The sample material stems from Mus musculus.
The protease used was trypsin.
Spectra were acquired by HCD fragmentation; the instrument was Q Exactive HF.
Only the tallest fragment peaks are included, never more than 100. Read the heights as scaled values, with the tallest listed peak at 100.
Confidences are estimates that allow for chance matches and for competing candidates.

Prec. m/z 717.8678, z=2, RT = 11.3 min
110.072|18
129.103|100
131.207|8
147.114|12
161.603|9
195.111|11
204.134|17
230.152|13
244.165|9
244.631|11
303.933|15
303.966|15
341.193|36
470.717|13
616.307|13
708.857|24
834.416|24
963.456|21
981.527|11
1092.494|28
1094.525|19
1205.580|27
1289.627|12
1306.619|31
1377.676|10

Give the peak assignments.
147.114 y1 +K | 204.134 y2 +G | 341.193 y3 +H | 834.416 y7 | 963.456 y8 +E | 1092.494 y9 +E | 1205.580 y10 +L | 1306.619 y11 +T | 230.152 b2 +KT | 1094.525 b9 | 616.307 b10^2 +H | 129.103 y1-18 | 708.857 p-18^2 | 110.072 immonium H

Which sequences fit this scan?
* KTLEETQTYHGK, 99%

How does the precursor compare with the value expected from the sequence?
+4.2 ppm, based on a calculated m/z of 717.8648.

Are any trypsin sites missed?
The number of missed sites is 1: after K1.

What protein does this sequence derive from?
Myomesin-1 (Myom1, Q62234), residues 237 to 248.